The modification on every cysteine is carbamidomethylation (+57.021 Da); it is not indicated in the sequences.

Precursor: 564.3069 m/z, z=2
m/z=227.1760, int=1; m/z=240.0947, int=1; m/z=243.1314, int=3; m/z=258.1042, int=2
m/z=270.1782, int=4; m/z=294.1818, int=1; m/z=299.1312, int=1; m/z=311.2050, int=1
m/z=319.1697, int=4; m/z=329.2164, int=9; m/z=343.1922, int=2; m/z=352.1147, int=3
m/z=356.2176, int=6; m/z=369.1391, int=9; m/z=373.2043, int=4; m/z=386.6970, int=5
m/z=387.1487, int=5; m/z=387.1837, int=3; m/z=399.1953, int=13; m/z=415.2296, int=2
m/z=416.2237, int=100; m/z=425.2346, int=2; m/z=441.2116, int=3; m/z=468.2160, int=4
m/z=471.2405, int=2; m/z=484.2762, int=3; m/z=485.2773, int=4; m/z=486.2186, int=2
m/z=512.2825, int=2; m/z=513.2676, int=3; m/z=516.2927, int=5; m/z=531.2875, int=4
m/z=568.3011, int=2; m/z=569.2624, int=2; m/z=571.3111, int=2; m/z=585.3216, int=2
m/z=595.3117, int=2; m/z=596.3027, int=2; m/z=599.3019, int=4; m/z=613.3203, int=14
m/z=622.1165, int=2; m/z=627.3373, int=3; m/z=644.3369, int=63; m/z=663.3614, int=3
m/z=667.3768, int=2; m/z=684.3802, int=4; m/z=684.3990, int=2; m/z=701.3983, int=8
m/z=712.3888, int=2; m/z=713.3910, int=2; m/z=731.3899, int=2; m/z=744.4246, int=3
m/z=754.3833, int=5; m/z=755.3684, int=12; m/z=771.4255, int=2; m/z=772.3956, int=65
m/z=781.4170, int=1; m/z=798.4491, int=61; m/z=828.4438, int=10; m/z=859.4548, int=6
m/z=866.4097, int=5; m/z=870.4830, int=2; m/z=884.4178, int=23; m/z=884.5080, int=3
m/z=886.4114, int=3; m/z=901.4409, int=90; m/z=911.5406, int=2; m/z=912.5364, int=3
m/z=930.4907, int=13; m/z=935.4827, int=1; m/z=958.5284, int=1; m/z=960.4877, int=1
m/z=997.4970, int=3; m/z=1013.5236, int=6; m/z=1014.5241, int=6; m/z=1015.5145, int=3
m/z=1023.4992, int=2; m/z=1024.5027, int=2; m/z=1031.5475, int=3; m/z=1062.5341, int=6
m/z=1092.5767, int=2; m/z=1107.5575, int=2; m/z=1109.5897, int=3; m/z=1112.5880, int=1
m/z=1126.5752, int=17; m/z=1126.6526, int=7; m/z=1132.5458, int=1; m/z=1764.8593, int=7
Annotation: 319.1697 (y3) | 416.2237 (y4) | 644.3369 (y6) | 772.3956 (y7) | 386.6970 (y7²⁺) | 901.4409 (y8) | 1014.5241 (y9) | 227.1760 (b2) | 356.2176 (b3) | 484.2762 (b4) | 613.3203 (b5) | 712.3888 (b6) | 399.1953 (y4-NH3) | 754.3833 (y7-H2O) | 755.3684 (y7-NH3) | 884.4178 (y8-NH3) | 997.4970 (y9-NH3) | 595.3117 (b5-H2O) | 935.4827 (b9-H2O) | 585.3216 (a5) | 369.1391 (int(EQE-H2O)) | 387.1487 (int(EQE)) | 486.2186 (int(EQEV))
Peptide: LLEQEVPGSR [99%]
Modifications: none
Formula: C48H82N14O17
Mass error: +0.9 ppm
Share of listed intensity explained: 61%
Cleavages seen: 7 of 9
Specificity: one end was not made by the enzyme
Residues the ladder does not order: G8-R10

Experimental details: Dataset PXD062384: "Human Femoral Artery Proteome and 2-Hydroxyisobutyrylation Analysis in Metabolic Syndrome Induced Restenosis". Organism of origin: Homo sapiens. Digested with trypsin. Source instrument: timsTOF Pro. Note that fragments of known charge are reported as if singly charged.